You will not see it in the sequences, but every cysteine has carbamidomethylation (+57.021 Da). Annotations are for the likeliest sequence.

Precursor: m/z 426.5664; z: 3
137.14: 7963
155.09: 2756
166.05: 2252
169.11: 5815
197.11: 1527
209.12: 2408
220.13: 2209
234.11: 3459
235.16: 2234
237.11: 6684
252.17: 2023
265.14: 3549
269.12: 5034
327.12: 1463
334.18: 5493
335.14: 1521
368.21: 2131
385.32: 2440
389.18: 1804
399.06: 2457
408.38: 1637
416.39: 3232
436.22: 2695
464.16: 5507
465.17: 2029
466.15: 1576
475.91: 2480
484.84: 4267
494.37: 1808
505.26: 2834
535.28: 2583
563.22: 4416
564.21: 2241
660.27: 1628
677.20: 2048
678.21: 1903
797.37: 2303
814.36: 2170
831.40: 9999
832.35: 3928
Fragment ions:
- 155.09: y1 +K[+8.0142]
- 269.12: y2 +N
- 368.21: y3 +V
- 831.40: y7
- 416.39: y7++
- 484.84: y8++ +H
- 389.18: y10+++ +PV
- 137.14: y1-H2O
- 252.17: y2-NH3
- 475.91: y8-H2O++
- 505.26: y4 or b9++
- 832.35: y7 M+1
Peptide matches:
1) IPVHPNDHVNK[+8.0142]: 0.99
Modified residues: a heavy SILAC label on K11; Molecular formula: C50[13C]6H88N16[15N]2O16; Theoretical neutral mass: 1276.6768 Da; Mass error: +0.5 ppm; Backbone bonds with an ion: 6 of 10; Protein match: Fumarate hydratase, mitochondrial (FH, P07954); Location: 173-183; Organism: Homo sapiens; Measured neutral mass: 1276.677 Da; Order taken from the database: P2-V3, P5-H8

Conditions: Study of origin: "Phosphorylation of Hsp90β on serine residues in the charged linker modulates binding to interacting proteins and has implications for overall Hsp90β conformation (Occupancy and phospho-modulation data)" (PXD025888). organism=Homo sapiens. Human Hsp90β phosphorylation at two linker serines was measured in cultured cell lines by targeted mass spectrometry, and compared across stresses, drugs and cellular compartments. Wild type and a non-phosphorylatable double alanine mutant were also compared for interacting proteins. Mass spectrometer: Orbitrap Fusion. MS2 resolution: low (0.5 m/z tolerance).